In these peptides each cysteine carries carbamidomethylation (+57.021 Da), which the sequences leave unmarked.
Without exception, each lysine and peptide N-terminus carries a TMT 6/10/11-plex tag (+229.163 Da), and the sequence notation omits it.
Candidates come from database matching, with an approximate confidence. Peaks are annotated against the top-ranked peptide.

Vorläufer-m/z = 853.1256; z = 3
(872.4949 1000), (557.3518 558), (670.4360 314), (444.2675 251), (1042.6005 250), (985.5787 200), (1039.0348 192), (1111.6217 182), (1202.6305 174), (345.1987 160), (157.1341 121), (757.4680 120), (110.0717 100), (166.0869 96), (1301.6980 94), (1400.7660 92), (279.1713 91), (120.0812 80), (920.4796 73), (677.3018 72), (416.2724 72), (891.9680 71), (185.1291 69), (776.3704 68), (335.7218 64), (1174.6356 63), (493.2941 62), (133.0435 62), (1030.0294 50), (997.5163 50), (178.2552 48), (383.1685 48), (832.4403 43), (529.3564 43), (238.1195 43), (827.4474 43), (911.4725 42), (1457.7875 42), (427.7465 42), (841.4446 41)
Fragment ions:
166.09,y1 +F
279.17,y2 +L
345.20,b1 +D
444.27,b2 +V
557.35,b3 +I
670.44,b4 +I
757.47,b5 +S
872.49,b6 +D
985.58,b7 +I
1042.60,b8 +G
1202.63,b9 +C
1301.70,b10 +V
1400.77,b11 +V
1457.79,b12 +G
841.44,b14++ +SH
891.97,b15++ +T
920.48,b16++ +G
997.52,b18++ +PG
832.44,b14-H2O++
911.47,b16-H2O++
1039.03,b19-H2O++
416.27,a2
529.36,a3
1174.64,a9
157.13,int. IA-CO
185.13,int. IA
383.17,int. GSHT
110.07,Imm-H
120.08,Imm-F
133.04,Imm-C(cam)
Assignment: DVIISDIGCVVGSHTGPGTIALF
Confidence in the match: very strong, 99%
Could also be: none found
Modifications: only the fixed ones; Formula: C111[13C]4H186N27[15N]O35S; Theoretical neutral mass: 2556.3461 Da; Explained intensity: 87%; Bond coverage: 18 of 22; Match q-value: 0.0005; Protein: DegV family protein (Dhaf_2746, B8FWG0); Protein positions: 256-278; Taxon: Desulfitobacterium hafniense; Residues whose order the peaks leave open: S13-H14, P17-G18, T19-A21

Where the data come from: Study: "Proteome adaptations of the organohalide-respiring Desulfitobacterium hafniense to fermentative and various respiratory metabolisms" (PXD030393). The origin of the sample is Desulfitobacterium hafniense DCB-2. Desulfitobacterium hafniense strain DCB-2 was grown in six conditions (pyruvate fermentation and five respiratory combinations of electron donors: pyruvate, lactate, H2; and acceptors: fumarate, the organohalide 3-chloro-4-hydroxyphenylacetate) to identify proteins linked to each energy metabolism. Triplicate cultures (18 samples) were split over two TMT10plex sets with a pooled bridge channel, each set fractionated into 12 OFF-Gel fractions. Cell pellets sonicated, SDS-solubilised, FASP digestion with Lys-C/trypsin, TMT10plex labelling, pooled, OFF-Gel fractionation into 12 fractions; nano RP C18 LC on Orbitrap Fusion Lumos, top-speed DDA with HCD. Experimental condition: strain: DCB-2; material: cells; extract: OFF-Gel peptide fraction; fraction: 01. The proteins underwent trypsin digestion. Spectra were recorded on Orbitrap Fusion Lumos using HCD fragmentation.